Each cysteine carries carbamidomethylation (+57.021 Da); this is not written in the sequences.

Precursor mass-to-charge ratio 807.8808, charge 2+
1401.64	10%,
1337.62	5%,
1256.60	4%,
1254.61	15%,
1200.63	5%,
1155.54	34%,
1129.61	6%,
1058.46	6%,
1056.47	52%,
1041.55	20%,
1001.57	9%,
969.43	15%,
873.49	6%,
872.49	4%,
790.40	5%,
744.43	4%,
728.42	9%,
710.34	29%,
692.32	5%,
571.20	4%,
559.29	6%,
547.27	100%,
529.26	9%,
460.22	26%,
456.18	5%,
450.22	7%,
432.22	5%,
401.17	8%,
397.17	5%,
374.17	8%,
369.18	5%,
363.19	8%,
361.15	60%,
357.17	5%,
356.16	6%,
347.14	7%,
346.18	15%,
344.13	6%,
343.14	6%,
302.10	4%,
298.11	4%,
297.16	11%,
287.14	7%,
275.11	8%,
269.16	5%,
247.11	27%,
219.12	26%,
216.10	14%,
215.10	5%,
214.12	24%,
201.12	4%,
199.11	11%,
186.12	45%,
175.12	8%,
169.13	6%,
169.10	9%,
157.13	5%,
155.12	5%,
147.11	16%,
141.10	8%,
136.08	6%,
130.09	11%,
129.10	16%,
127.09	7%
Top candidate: NVM[Oxidation]VVSCVYPSSEK [firm, 99%]
Elemental formula: C68H111N17O24S2
Precursor mass error: +2.5 ppm
Bonds covered: 9 of 13
Precursor neutral mass: 1613.747 Da
Stretches of unproven order: N1-V2, C7-V8, S11-E13
Ion assignments: y_1-H2O = 129.10 | y_1-NH3 = 130.09 | immonium Y = 136.08 | y_1 = 147.11 | a_2 = 186.12 | b_2 = 214.12 | int VM[Oxidation]-CO = 219.12 | int VM[Oxidation] = 247.11 | b_3-CH4SO = 297.16 | b_3-H2O = 343.14 | b_3-NH3 = 344.13 | int VM[Oxidation]V = 346.18 | int VSC = 347.14 | b_3 = 361.15 | int PSSE = 401.17 | y_4 = 450.22 | b_4 = 460.22 | y_5-H2O = 529.26 | y_5 = 547.27 | b_5 = 559.29 | y_6-H2O = 692.32 | y_6 = 710.34 | y_8 = 969.43 | y_9 = 1056.47 | y_10 = 1155.54 | y_11 = 1254.61 | y_12 = 1401.64

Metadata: The analysed material came from Homo sapiens. Sample details: material: cell line; strain: CAOV3. Peptides were produced with trypsin as the protease. The spectra were recorded with HCD fragmentation.